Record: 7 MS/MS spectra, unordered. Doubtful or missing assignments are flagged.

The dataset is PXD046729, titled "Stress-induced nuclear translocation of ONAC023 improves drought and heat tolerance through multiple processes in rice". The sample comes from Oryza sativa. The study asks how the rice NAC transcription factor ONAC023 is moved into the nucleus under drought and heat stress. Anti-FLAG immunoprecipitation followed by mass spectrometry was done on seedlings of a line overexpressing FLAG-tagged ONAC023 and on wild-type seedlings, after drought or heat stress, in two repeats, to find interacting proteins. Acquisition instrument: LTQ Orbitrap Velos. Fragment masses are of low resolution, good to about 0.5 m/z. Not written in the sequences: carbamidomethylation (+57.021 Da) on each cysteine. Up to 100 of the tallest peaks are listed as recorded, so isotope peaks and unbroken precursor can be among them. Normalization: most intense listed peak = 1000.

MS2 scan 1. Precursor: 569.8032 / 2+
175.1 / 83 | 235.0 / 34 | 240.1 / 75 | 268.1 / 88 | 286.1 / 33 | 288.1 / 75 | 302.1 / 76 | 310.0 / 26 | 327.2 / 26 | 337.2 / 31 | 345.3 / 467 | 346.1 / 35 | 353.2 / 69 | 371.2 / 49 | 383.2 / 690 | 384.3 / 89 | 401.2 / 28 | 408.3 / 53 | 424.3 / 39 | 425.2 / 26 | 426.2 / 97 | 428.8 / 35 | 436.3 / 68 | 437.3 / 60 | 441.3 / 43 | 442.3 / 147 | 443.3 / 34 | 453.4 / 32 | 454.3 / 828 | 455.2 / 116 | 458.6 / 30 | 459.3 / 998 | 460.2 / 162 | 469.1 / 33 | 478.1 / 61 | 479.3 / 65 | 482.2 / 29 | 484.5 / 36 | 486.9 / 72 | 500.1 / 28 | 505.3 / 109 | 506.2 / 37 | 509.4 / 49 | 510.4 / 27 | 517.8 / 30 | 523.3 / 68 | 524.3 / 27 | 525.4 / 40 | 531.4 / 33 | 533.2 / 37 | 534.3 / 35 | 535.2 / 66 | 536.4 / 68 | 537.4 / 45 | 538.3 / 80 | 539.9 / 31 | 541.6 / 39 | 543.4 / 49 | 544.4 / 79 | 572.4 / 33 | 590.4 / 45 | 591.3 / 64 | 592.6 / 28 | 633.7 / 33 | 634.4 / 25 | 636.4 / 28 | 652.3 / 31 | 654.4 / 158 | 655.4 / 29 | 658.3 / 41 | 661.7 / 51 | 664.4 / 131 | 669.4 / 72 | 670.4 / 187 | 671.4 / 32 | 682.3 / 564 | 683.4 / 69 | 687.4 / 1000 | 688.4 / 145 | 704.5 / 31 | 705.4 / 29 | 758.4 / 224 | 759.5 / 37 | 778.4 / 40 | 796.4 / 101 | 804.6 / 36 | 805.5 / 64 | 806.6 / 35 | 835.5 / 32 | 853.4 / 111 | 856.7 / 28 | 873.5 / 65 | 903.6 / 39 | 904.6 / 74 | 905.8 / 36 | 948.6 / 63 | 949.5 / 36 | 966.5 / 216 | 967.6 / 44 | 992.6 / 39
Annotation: nothing assigned
Putative peptide: unknown

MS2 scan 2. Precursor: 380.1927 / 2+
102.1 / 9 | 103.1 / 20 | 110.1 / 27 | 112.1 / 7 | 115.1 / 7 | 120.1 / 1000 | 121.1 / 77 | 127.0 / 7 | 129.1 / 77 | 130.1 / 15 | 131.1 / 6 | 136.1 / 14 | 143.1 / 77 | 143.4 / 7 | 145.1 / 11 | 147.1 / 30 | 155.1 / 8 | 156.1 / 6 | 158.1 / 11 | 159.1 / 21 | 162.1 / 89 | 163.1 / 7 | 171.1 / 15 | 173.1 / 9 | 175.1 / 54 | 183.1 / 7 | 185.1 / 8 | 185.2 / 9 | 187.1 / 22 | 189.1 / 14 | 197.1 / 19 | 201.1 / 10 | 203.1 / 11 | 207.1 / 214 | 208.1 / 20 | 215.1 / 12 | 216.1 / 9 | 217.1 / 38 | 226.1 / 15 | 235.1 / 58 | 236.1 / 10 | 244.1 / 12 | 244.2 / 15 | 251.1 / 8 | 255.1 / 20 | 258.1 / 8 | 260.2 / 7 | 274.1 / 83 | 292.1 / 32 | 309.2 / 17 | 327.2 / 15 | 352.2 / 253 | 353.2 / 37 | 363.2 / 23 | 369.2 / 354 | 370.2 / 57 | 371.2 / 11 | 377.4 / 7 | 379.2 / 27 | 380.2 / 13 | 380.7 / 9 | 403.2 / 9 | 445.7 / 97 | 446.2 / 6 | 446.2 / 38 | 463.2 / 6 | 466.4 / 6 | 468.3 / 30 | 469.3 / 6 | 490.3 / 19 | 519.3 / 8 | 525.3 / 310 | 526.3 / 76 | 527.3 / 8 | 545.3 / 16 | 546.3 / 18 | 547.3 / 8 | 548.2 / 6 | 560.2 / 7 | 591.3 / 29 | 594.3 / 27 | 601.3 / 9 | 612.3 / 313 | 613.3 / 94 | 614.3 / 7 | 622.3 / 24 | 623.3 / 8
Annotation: 120.1 = a1; 187.1 = y2; 207.1 = a2; 217.1 = b2-H2O; 235.1 = b2; 274.1 = b3-H2O; 292.1 = b3; 468.3 = y5; 469.3 = y5 isotope; 525.3 = y6; 526.3 = y6 isotope; 594.3 = y7-H2O; 612.3 = y7; 613.3 = y7 isotope
Putative peptide: M(ox)SGPALAP, 0.95
Monoisotopic mass: 758.3633 Da
Residues the ladder does not order: P4-L6, A7-P8

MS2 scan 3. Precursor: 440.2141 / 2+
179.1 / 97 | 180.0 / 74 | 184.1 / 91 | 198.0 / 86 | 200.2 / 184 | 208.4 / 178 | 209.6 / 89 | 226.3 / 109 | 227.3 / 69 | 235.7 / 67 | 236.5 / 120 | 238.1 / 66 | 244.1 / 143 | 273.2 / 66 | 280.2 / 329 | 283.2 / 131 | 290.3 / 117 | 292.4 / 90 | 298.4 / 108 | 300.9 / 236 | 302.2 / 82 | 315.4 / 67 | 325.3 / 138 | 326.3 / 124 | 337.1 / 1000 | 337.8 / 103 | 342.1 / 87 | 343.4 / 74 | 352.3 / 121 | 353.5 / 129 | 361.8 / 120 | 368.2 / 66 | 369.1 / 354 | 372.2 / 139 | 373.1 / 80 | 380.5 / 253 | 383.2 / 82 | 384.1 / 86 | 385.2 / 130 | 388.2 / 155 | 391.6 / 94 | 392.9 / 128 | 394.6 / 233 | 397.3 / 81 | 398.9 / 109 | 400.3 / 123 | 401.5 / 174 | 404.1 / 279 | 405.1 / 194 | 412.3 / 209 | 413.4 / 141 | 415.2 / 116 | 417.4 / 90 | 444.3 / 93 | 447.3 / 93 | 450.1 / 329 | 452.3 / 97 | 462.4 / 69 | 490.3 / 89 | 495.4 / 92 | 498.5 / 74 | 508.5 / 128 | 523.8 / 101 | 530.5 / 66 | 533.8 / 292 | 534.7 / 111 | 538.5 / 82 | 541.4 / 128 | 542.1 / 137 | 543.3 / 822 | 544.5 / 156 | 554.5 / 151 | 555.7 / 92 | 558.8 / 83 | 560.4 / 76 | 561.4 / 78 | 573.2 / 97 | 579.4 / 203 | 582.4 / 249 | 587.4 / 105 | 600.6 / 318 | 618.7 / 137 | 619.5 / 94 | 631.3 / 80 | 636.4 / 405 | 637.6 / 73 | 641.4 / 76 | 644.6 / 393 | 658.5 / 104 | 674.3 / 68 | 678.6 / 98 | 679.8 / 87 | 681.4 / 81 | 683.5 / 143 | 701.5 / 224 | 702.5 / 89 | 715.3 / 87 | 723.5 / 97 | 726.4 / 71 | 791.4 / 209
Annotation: 179.1 = y1; 226.3 = b2-H2O; 244.1 = b2; 280.2 = y2; 582.4 = b5-H2O; 600.6 = b5; 636.4 = y5; 683.5 = b6-H2O; 701.5 = b6; 702.5 = b6 isotope; 723.5 = y6
Putative peptide: RSNKNTC, 0.85
Monoisotopic mass: 878.4028 Da
Residues the ladder does not order: N3-N5

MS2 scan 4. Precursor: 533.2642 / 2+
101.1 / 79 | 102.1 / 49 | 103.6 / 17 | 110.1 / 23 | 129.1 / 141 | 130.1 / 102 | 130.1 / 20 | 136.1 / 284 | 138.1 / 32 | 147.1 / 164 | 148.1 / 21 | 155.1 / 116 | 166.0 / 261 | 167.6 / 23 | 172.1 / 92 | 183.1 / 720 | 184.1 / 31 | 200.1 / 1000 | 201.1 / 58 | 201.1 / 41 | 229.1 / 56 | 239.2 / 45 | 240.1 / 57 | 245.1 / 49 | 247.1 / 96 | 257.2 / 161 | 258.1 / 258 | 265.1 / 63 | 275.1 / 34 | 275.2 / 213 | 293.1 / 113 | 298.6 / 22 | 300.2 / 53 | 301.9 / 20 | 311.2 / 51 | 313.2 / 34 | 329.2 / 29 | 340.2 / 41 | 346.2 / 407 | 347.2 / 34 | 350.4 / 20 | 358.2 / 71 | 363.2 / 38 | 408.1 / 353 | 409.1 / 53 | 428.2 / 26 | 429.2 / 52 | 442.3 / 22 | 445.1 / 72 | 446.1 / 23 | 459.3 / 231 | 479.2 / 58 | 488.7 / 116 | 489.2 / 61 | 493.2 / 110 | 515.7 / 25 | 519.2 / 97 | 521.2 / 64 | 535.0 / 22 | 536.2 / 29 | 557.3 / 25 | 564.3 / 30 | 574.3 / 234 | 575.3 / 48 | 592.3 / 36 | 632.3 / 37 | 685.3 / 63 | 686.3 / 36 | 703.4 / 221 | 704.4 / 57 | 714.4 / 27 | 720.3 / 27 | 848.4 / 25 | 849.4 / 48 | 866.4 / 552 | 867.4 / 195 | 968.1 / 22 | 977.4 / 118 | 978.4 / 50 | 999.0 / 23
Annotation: 129.1 = y1-H2O; 147.1 = y1; 257.2 = y2-H2O; 258.1 = y2-NH3; 275.2 = y2; 329.2 = y3-NH3; 346.2 = y3; 363.2 = b3; 428.2 = y4-NH3; 557.3 = y5-NH3; 574.3 = y5; 575.3 = y5 isotope; 685.3 = y6-H2O; 703.4 = y6; 704.4 = y6 isotope; 720.3 = b6
Putative peptide: SM(ox)QEEVAKK, 0.99
Monoisotopic mass: 1064.5172 Da
Residues the ladder does not order: S1-Q3, E5-V6

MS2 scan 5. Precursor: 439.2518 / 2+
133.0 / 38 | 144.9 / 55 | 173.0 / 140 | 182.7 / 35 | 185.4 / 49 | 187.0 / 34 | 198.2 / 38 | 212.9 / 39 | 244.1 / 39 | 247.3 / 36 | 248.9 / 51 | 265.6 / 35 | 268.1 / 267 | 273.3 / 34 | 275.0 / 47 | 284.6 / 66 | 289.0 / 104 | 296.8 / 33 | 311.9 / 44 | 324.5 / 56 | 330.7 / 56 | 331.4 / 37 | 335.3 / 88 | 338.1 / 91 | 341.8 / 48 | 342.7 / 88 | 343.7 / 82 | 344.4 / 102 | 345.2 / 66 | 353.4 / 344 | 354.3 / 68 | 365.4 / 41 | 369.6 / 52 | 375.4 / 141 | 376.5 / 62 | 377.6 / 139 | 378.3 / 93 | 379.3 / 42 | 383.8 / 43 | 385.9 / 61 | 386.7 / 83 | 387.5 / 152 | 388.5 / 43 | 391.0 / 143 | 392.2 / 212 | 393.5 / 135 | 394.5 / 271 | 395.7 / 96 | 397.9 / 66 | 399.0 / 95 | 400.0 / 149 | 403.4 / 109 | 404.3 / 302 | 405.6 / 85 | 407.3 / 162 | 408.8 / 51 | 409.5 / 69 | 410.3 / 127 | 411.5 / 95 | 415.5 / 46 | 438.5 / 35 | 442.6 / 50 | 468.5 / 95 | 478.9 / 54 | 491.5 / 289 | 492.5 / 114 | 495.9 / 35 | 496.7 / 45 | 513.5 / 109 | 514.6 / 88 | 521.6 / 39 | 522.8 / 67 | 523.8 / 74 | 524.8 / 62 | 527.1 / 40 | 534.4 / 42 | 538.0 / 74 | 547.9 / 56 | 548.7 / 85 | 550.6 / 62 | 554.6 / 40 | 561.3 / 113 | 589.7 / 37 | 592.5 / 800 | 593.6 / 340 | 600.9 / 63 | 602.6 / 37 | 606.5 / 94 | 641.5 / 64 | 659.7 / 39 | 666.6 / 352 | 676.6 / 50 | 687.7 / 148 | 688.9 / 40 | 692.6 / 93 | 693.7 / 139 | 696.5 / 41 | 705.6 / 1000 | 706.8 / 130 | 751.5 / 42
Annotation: nothing assigned
Putative peptide: unidentified

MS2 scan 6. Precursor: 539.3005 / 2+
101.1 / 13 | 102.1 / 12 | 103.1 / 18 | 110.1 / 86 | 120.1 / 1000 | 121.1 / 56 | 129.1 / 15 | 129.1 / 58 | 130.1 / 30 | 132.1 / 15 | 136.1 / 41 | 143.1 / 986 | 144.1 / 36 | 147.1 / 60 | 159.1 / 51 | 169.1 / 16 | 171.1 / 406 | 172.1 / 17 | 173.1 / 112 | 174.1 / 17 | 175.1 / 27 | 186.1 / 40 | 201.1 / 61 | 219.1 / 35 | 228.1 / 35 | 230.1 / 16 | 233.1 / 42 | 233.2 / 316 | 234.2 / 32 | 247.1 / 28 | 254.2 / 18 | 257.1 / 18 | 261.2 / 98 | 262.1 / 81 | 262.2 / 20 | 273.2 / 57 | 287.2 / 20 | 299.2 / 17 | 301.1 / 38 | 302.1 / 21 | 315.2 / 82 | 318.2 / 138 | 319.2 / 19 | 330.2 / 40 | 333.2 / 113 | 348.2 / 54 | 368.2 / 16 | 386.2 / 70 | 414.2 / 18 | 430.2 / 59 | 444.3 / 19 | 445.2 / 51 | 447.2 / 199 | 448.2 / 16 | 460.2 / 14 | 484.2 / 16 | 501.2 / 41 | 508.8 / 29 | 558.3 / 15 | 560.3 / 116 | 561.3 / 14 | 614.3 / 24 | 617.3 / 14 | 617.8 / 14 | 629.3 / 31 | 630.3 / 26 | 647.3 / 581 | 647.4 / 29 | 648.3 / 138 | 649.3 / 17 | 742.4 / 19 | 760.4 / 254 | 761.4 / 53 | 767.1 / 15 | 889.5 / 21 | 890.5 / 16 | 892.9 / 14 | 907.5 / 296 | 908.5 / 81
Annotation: 129.1 = y1-H2O; 147.1 = y1; 273.2 = y3-H2O; 315.2 = y6-H2O^2+; 447.2 = y4; 448.2 = y4 isotope; 560.3 = y5; 561.3 = y5 isotope; 629.3 = y6-H2O; 647.3 = y6; 760.4 = y7; 761.4 = y7 isotope
Putative peptide: CRLSIRGSK selected as M+1, 0.99
Monoisotopic mass: 1075.5920 Da
Residues the ladder does not order: C1-R2, R6-S8

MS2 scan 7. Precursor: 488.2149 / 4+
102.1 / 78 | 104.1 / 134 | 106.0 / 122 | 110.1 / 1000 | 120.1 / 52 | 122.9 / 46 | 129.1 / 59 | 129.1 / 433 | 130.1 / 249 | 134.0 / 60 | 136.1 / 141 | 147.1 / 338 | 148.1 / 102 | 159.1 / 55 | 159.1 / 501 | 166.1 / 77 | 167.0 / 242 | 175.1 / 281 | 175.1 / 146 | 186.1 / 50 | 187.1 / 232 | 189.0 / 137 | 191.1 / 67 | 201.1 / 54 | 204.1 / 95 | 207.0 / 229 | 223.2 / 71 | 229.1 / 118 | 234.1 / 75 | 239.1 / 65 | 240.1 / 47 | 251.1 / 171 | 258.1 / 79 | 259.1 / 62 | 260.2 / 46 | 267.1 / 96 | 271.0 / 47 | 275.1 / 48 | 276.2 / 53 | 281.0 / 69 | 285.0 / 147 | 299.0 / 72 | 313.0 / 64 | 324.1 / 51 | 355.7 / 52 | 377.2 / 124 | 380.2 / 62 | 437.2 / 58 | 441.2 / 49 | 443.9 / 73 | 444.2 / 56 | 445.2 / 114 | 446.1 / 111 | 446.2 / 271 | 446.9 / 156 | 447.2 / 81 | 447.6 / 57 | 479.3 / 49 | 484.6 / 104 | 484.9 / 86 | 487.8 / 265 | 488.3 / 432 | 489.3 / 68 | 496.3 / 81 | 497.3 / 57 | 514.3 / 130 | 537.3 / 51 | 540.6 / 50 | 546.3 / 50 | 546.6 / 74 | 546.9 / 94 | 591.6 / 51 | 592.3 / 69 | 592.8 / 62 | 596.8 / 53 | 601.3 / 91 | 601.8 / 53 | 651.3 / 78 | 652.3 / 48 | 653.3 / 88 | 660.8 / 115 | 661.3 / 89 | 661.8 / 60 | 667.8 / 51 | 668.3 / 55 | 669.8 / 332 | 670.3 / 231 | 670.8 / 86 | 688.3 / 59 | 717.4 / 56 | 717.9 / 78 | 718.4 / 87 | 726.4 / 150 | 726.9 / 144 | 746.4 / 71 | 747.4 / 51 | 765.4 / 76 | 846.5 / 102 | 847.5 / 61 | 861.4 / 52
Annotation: nothing assigned
Putative peptide: not identified